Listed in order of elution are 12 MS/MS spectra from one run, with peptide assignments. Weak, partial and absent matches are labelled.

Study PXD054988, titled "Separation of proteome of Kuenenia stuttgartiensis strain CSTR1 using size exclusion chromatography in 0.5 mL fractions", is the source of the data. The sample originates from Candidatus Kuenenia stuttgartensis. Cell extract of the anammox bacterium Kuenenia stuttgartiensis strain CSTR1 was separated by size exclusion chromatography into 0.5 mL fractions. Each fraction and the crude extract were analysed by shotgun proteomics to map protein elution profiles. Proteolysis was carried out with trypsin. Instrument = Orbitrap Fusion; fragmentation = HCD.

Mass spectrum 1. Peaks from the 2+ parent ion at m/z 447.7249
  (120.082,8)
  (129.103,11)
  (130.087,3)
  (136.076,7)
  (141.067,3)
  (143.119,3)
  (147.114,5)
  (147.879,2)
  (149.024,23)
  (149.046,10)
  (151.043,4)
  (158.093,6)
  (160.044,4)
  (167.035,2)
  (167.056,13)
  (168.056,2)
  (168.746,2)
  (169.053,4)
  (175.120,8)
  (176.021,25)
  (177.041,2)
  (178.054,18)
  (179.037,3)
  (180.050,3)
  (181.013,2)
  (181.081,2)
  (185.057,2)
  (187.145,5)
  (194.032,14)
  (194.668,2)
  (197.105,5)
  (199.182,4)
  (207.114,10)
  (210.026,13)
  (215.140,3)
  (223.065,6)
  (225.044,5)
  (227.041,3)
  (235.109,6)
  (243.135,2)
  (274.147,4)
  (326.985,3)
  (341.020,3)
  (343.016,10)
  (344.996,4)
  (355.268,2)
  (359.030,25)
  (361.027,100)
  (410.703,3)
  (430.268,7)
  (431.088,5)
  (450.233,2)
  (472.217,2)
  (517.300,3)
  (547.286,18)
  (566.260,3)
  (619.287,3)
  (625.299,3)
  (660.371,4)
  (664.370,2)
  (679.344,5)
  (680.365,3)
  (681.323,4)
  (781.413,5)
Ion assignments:
mz,ion
175.120,y1 +R
681.323,y5
472.217,b4
619.287,b5 +F
158.093,y1-NH3
410.703,y6-NH3++
197.105,b2-NH3
120.082,immonium F
Sequences that fit:
1. GREEFTR: 60%

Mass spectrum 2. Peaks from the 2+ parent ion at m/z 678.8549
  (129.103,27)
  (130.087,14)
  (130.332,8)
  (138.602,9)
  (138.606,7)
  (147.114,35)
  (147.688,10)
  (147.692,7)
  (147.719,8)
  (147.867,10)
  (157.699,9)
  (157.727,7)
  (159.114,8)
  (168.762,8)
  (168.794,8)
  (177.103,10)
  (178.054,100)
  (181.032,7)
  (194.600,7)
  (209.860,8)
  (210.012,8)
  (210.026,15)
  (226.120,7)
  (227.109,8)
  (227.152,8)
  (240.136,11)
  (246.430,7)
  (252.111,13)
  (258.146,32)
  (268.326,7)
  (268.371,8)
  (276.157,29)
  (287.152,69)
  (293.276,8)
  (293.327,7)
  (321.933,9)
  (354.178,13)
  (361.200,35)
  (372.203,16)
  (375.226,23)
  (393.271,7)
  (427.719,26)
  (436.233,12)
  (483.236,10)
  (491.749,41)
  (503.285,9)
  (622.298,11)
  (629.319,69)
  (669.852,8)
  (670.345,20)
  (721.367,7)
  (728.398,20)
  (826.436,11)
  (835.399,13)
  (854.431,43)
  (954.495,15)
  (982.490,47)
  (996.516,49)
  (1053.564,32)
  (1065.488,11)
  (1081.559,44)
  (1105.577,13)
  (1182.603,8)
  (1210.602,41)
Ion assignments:
mz,ion
147.114,y1 +K
276.157,y2 +E
375.226,y3 +V
503.285,y4 +Q
728.398,y6 +PQ
996.516,y9 +PGN
361.200,b2 +(cam)-FR
629.319,b5 +PGN
854.431,b7 +PQ
427.719,b7++
982.490,b8 +Q
491.749,b8++
1081.559,b9 +V
1210.602,b10 +E
129.103,y1-H2O
130.087,y1-NH3
258.146,y2-H2O
483.236,b8-NH3++
177.103,a1
826.436,a7
954.495,a8
1053.564,a9
1182.603,a10
669.852,p-H2O++
670.345,p-NH3++
226.120,internal PQ
354.178,internal PQQ
622.298,internal PGNPQQ
Sequences that fit:
1. (cam)-FRPGNPQQVEK: 60%

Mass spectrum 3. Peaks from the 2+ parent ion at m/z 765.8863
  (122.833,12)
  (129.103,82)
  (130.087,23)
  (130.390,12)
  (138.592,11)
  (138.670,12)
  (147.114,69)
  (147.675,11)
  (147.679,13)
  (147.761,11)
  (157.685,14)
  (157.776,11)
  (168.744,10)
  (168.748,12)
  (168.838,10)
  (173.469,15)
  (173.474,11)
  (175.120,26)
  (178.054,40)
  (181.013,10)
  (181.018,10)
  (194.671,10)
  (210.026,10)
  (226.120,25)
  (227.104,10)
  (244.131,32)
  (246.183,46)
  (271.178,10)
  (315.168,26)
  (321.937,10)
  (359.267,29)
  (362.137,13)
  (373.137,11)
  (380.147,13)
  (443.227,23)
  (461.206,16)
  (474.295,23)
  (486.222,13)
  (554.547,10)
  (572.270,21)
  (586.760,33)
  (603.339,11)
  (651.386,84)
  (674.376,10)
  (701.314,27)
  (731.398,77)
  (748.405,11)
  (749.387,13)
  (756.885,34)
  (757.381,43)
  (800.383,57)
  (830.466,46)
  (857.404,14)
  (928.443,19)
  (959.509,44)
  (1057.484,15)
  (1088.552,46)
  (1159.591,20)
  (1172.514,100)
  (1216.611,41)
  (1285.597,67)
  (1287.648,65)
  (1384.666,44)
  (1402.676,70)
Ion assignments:
mz,ion
147.114,y1 +K
246.183,y2 +V
359.267,y3 +L
474.295,y4 +D
603.339,y5 +E
674.376,y6 +A
731.398,y7 +G
830.466,y8 +V
959.509,y9 +E
1088.552,y10 +E
1159.591,y11 +A
1216.611,y12 +G
1287.648,y13 +A
1402.676,y14 +D
244.131,b2 +KD
315.168,b3 +A
443.227,b5 +GA
572.270,b6 +E
701.314,b7 +E
800.383,b8 +V
857.404,b9 +G
928.443,b10 +A
1057.484,b11 +E
1172.514,b12 +D
586.760,b12++
1285.597,b13 +L
1384.666,b14 +V
129.103,y1-H2O
130.087,y1-NH3
226.120,b2-H2O
227.104,b2-NH3
756.885,p-H2O++
757.381,p-NH3++
373.137,internal GAED
Sequences that fit:
1. KDAGAEEVGAEDLVK: 99%

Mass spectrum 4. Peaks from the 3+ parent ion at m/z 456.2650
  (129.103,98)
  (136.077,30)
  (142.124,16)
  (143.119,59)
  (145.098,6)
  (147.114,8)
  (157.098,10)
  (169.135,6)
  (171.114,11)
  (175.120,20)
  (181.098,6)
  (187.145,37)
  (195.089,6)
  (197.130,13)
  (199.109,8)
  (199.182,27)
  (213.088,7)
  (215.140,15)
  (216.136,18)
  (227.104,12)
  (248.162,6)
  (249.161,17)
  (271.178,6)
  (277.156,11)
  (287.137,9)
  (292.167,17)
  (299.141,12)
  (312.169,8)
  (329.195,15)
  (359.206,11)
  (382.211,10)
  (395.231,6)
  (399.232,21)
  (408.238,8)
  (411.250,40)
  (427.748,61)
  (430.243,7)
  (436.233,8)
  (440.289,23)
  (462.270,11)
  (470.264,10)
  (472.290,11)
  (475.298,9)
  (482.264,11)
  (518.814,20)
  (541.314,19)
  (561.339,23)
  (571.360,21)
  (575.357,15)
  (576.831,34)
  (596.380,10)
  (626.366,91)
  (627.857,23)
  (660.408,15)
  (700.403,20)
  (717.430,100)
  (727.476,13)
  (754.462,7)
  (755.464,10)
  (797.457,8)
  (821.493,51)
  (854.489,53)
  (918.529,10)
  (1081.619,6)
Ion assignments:
mz,ion
175.120,y1 +R
462.270,y4 +TSV
561.339,y5 +V
660.408,y6 +V
717.430,y7 +G
854.489,y8 +H
427.748,y8++
1081.619,y11 +GGI
541.314,y11++
576.831,y12++ +A
215.140,b2 +IT
700.403,y7-NH3
197.130,b2-H2O
382.211,b5-H2O
187.145,a2
287.137,internal TAGG
Sequences that fit:
1. ITAGGIHGVVTSVR: 99%

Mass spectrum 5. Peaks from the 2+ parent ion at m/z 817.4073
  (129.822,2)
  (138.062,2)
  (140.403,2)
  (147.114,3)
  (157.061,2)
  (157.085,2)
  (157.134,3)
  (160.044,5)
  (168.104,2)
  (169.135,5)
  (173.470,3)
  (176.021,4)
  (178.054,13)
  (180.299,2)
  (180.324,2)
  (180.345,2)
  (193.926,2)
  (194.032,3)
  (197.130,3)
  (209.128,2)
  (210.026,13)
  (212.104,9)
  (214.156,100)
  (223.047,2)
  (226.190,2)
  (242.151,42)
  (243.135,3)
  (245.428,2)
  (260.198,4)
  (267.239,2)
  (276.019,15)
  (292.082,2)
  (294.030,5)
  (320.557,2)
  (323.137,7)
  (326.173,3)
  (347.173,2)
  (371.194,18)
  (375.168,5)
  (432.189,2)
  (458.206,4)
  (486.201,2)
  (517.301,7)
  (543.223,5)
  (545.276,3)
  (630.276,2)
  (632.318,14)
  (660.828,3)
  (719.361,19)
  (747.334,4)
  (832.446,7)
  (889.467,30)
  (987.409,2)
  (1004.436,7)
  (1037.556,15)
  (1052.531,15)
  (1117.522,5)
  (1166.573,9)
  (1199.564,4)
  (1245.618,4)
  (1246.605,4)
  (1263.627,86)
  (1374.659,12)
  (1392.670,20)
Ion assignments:
mz,ion
147.114,y1 +K
260.198,y2 +I
517.301,y4 +QE
719.361,y6 +SD
832.446,y7 +L
889.467,y8 +G
1052.531,y9 +Y
1166.573,y10 +N
1263.627,y11 +P
1392.670,y12 +E
242.151,b2 +(cam)-AI
371.194,b3 +E
1117.522,b10
1245.618,y11-H2O
1246.605,y11-NH3
1374.659,y12-H2O
214.156,a2
212.104,internal PN
243.135,internal IE
375.168,internal PNY
432.189,internal PNYG
545.276,internal PNYGL
Sequences that fit:
1. (cam)-AIEPNYGLSDQEIK: 70%

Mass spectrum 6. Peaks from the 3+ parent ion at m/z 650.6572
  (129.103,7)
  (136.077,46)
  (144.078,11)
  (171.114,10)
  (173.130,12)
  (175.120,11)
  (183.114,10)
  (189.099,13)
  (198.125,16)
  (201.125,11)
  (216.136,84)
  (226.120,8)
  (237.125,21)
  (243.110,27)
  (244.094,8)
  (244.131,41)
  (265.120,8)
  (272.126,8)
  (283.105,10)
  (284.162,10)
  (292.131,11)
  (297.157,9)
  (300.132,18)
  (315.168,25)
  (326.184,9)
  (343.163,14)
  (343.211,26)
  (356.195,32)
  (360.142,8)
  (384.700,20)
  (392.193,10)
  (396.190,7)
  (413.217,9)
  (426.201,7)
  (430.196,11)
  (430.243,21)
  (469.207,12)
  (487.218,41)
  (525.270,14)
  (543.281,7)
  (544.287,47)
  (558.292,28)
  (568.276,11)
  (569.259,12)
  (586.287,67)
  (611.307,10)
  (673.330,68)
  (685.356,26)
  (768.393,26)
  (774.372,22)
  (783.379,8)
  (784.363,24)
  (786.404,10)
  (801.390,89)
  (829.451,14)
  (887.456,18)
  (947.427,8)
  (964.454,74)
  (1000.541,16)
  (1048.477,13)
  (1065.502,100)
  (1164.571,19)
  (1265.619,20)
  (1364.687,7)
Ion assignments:
mz,ion
175.120,y1 +R
343.211,y3 +PA
430.243,y4 +S
544.287,y5 +N
673.330,y6 +E
801.390,y7 +Q
964.454,y8 +Y
1065.502,y9 +T
1164.571,y10 +V
1265.619,y11 +T
1364.687,y12 +V
244.131,b2 +(cam)-SV
315.168,b3 +A
430.196,b4 +D
487.218,b5 +G
586.287,b6 +V
685.356,b7 +V
786.404,b8 +T
326.184,y3-NH3
413.217,y4-NH3
783.379,y7-H2O
784.363,y7-NH3
392.193,y7-H2O++
947.427,y8-NH3
1048.477,y9-NH3
226.120,b2-H2O
297.157,b3-H2O
469.207,b5-H2O
568.276,b6-H2O
768.393,b8-H2O
216.136,a2
558.292,a6
171.114,internal VA
173.130,internal VT-CO
183.114,internal VT-H2O
201.125,internal VT
237.125,internal TY-CO
244.094,internal EN
265.120,internal TY
272.126,internal DGV
292.131,internal YQ
343.163,internal VADG
136.077,immonium Y
Sequences that fit:
1. (cam)-SVADGVVTVTYQENSPAR: 65%

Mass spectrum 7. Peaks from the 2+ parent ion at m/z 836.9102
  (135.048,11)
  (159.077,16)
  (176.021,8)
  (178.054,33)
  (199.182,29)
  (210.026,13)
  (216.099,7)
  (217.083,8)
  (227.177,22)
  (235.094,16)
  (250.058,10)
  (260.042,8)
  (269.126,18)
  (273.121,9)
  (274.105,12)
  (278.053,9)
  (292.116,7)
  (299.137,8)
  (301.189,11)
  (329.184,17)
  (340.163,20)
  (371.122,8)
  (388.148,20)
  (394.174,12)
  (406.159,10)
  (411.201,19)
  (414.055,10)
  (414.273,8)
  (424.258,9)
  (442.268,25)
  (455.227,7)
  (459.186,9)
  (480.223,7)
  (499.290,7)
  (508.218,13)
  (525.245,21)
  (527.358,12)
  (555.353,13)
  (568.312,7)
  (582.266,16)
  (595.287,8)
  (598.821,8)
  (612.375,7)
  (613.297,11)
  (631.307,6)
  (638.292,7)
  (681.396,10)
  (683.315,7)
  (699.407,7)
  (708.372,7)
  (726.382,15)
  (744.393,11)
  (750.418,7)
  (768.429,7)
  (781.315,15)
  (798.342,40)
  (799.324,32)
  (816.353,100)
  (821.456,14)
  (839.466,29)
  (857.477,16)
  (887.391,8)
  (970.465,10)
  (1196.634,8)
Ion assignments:
mz,ion
235.094,y2 +TD
292.116,y3 +G
406.159,y4 +N
816.353,y9
887.391,y10 +A
227.177,b2 +LI
442.268,b5 +TGG
555.353,b6 +L
612.375,b7 +G
699.407,b8 +S
857.477,b10 +SA
1196.634,b14
217.083,y2-H2O
274.105,y3-H2O
388.148,y4-H2O
459.186,y5-H2O
798.342,y9-H2O
799.324,y9-NH3
424.258,b5-H2O
681.396,b8-H2O
768.429,b9-H2O
839.466,b10-H2O
199.182,a2
414.273,a5
527.358,a6
159.077,internal TG
216.099,internal TGG
269.126,internal PGN
273.121,internal NGT
329.184,internal ITGG
340.163,internal APGN
411.201,internal PGNAA
525.245,internal PGNAAN
Sequences that fit:
1. LITGGLGSSAPGNAANGTD: 99%

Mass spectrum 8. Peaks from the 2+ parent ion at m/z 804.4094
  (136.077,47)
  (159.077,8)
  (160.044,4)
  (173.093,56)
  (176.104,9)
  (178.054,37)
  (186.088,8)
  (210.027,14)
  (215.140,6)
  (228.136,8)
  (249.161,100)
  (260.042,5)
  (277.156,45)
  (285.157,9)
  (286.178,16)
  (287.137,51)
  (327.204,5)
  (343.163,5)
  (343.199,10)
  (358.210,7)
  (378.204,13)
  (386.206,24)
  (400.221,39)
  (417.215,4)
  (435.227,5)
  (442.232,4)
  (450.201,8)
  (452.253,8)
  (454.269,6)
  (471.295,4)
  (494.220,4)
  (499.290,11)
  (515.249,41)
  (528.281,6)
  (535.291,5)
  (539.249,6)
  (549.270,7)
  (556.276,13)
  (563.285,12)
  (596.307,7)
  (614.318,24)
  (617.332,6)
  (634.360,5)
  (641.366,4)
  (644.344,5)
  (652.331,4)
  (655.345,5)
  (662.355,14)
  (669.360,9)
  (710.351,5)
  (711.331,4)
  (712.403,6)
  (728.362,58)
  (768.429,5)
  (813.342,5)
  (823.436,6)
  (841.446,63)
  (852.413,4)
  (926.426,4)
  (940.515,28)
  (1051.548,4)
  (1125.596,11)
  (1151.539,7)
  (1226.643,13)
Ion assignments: no ion series assigned
Sequences that fit: not identified

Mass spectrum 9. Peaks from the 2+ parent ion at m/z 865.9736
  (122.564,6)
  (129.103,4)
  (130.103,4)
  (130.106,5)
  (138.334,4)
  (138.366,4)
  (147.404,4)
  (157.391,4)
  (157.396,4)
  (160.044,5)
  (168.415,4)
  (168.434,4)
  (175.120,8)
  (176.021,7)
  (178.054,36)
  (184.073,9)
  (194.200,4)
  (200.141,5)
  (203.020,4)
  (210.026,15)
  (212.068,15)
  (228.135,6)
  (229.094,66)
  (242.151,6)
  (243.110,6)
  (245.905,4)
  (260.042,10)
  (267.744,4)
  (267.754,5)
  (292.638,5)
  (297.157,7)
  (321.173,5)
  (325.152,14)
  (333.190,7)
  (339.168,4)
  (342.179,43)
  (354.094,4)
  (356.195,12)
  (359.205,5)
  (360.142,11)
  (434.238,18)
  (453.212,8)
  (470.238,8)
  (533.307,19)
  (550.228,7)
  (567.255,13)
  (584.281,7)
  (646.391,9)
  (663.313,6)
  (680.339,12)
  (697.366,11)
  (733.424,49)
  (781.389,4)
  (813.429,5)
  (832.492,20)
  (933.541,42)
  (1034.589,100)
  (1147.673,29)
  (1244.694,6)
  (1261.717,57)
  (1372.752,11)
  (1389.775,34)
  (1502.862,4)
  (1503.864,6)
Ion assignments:
mz,ion
175.120,y1 +R
333.190,y3 +SA
434.238,y4 +T
533.307,y5 +V
646.391,y6 +I
733.424,y7 +S
832.492,y8 +V
933.541,y9 +T
1034.589,y10 +T
1147.673,y11 +L
1261.717,y12 +N
1389.775,y13 +Q
1502.862,y14 +L
229.094,b2 +NN
342.179,b3 +L
470.238,b4 +Q
584.281,b5 +N
697.366,b6 +L
1244.694,y12-NH3
1372.752,y13-NH3
212.068,b2-NH3
325.152,b3-NH3
453.212,b4-NH3
567.255,b5-NH3
680.339,b6-NH3
781.389,b7-NH3
200.141,internal NL-CO
228.135,internal NL
242.151,internal LQ
243.110,internal QN
356.195,internal NLQ
1503.864,y14 isotope
Sequences that fit:
1. NNLQNLTTVSIVTSAR: 99%

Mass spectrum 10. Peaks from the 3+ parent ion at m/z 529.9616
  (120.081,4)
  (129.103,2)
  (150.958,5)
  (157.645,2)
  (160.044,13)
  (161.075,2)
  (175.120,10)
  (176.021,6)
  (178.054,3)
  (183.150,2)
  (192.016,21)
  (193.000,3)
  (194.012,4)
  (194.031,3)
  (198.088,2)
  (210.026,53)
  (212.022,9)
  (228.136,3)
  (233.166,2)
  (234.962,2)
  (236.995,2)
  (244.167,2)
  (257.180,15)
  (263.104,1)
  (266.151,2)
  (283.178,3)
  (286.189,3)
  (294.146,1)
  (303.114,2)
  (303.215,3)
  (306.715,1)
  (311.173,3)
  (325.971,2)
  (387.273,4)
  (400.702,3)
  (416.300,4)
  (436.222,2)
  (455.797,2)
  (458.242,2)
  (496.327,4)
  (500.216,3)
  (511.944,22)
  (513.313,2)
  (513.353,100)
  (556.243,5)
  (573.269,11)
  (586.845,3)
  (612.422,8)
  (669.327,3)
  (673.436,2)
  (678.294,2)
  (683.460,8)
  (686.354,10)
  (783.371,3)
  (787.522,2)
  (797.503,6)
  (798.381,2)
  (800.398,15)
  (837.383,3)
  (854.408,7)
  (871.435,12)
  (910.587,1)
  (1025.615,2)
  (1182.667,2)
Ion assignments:
mz,ion
175.120,y1 +R
303.215,y2 +K
416.300,y3 +I
513.353,y4 +P
257.180,y4++
612.422,y5 +V
306.715,y5++
683.460,y6 +A
797.503,y7 +N
910.587,y8 +L
455.797,y8++
1025.615,y9 +D
513.313,y9++
586.845,y10++ +F
303.114,b2 +(cam)-MN
678.294,b5 +LFD
286.189,y2-NH3
496.327,y4-NH3
161.075,a1
228.136,internal NL
263.104,internal FD
120.081,immonium F
Sequences that fit:
1. (cam)-MNLFDLNAVPIKR: 70%

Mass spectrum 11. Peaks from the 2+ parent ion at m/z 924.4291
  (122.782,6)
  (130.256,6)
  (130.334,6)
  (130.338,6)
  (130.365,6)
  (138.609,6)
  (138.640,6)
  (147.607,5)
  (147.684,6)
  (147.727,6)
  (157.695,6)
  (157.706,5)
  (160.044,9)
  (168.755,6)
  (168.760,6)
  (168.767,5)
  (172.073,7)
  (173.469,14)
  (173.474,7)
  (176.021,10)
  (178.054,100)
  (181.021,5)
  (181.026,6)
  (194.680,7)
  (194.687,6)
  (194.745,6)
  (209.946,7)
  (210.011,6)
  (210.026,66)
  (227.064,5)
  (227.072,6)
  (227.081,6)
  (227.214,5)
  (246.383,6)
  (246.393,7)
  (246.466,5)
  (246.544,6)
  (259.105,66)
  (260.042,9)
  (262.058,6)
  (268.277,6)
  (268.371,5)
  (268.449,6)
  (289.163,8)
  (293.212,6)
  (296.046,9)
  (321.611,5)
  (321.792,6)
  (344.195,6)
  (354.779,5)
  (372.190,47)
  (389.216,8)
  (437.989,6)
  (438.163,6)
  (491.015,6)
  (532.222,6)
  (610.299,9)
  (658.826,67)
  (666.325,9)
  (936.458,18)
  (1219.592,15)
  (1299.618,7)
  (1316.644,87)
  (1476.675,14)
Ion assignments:
mz,ion
289.163,y2 +NR
666.325,y5 +FTE
936.458,y8 +GNV
1219.592,y10 +PW
610.299,y10++
1316.644,y11 +P
658.826,y11++
1476.675,y12 +C(cam)
259.105,b2 +(cam)-SN
372.190,b3 +L
532.222,b4 +C(cam)
1299.618,y11-NH3
344.195,a3
172.073,internal GN
Sequences that fit:
1. (cam)-SNLC(cam)PPWGNVFTENR: 70%

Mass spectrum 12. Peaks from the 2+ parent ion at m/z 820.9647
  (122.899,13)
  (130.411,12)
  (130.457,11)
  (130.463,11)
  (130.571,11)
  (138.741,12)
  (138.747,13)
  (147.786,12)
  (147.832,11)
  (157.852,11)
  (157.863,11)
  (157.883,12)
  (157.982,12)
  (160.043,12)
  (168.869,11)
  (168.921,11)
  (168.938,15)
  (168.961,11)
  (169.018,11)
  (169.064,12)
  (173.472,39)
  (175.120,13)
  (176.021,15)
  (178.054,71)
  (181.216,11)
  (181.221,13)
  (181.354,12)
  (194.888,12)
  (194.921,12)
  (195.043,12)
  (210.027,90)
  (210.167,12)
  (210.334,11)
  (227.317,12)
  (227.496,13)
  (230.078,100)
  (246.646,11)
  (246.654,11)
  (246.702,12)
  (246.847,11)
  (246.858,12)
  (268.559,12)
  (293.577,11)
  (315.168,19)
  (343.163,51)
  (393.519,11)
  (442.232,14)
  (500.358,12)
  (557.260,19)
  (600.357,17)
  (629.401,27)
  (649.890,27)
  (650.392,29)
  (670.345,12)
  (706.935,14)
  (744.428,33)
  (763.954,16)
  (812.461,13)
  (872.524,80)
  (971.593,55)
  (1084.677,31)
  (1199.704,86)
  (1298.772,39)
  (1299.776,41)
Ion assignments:
mz,ion
175.120,y1 +R
500.358,y4 +VII
629.401,y5 +E
744.428,y6 +D
872.524,y7 +K
971.593,y8 +V
1084.677,y9 +L
1199.704,y10 +D
600.357,y10++
1298.772,y11 +V
649.890,y11++
763.954,y13++ +N(deam)I
230.078,b2 +NN(deam)
343.163,b3 +I
442.232,b4 +V
557.260,b5 +D
670.345,b6 +L
315.168,a3
812.461,p-NH3++
650.392,y11++ isotope
1299.776,y11 isotope
Sequences that fit:
1. NN(deam)IVDLVKDEVIIR: 65%
2. N(deam)NIVDLVKDEVIIR: 35%
The doubt is over which residue is modified.